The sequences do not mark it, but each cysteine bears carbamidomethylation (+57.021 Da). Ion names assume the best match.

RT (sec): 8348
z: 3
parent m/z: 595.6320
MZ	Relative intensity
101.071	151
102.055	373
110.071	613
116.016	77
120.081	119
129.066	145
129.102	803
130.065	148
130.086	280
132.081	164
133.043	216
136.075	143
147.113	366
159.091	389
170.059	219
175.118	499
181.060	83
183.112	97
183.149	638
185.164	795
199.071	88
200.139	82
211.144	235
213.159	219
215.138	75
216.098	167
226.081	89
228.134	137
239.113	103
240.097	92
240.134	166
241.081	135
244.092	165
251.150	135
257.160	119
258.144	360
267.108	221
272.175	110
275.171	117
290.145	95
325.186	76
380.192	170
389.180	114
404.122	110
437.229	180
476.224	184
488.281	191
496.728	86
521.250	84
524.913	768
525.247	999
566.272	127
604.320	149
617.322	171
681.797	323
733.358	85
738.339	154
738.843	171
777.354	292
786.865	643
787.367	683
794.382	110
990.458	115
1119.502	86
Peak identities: {"y1": 175.118, "y2": 290.145, "y3": 476.224, "y4": 604.320, "y5": 733.358, "y7": 990.458, "y8": 1119.502, "y10²⁺": 681.797, "y11²⁺": 738.339, "y12²⁺": 786.865, "y12³⁺": 524.913, "b2": 213.159, "a2": 185.164, "internal-PLN": 325.186, "imm(Q)": 101.071, "imm(E)": 102.055, "imm(W)": 159.091, "y12³⁺+i": 525.247, "y11²⁺+i": 738.843, "y12²⁺+i": 787.367}
Best candidate: IVPLNEEEQEKWDR [99%]
PTMs: none; Monoisotopic mass: 1783.8741 Da; Precursor mass error: +0.1 ppm; Intensity explained: 45%; Neutral mass: 1783.874 Da; Order not fixed by the main ion series: I1-V2, N5-E6, E8-Q9
Probable second peptide in the scan: WLHEIDTNCENVQK, charge 3, m/z 595.95; its peaks: y1 147.113, y2 275.171, b3 437.229, y4 488.281, b4 566.272, y5 617.322, y6 777.354, b6 794.382

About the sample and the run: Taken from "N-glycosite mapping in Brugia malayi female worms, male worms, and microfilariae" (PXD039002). Taxonomy: Brugia malayi. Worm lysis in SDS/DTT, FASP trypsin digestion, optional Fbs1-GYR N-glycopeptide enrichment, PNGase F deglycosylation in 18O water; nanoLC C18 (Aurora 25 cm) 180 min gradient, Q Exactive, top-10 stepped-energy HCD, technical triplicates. The peptides come from proteins digested with trypsin. Run on Q Exactive.